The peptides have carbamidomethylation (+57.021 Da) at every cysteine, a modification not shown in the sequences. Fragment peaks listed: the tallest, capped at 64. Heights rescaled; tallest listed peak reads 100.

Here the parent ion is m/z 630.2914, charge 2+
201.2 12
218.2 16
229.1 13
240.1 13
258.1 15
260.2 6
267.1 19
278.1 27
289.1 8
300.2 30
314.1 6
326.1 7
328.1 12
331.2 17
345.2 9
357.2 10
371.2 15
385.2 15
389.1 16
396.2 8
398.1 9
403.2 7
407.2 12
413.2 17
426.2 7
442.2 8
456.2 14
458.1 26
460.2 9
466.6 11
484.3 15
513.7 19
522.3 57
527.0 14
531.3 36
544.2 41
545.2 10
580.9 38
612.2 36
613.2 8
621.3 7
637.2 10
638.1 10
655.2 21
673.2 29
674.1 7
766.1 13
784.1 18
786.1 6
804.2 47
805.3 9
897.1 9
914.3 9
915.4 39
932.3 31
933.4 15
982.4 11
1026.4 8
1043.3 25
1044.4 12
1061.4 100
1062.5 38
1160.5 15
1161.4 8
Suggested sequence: VVEQMEHEMK
Posterior probability: 99%
Could also be: n/a
Modifications: none
Formula: C52H86N14O18S2
Monoisotopic mass: 1258.5686 Da
Error: -0.3 ppm
Explained intensity: 58%
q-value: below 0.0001
Protein: UvrABC system protein B (uvrB, P37954)
Position in protein: 627-636
Order taken from the database: M9-K10
Assigned peaks:
* 278.1 = y2+ +MK
* 407.2 = y3+ +E
* 544.2 = y4+ +H
* 673.2 = y5+ +E
* 804.2 = y6+ +M
* 932.3 = y7+ +Q
* 466.6 = y7++
* 1061.4 = y8+ +E
* 531.3 = y8++
* 1160.5 = y9+ +V
* 580.9 = y9++
* 328.1 = b3+ +VVE
* 456.2 = b4+ +Q
* 982.4 = b8+
* 260.2 = y2-H2O+
* 389.1 = y3-H2O+
* 655.2 = y5-H2O+
* 786.1 = y6-H2O+
* 1043.3 = y8-H2O+
* 522.3 = y8-H2O++
* 300.2 = a3+
* 621.3 = precursor-H2O++
* 545.2 = y4+ M+1
* 674.1 = y5+ M+1
* 805.3 = y6+ M+1
* 933.4 = y7+ M+1
* 1062.5 = y8+ M+1
* 1161.4 = y9+ M+1

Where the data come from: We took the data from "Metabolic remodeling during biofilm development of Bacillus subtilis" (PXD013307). Biological source: Bacillus subtilis subsp. subtilis NCIB 3610 = ATCC 6051 = DSM 10. Experimental condition: strain: NCIB 3610; material: pellicle biofilm cells; time: 28 h. Digestion of the proteins employed trypsin. Fragmentation mode: HCD. Low-resolution MS/MS; allow 0.5 m/z on fragment masses.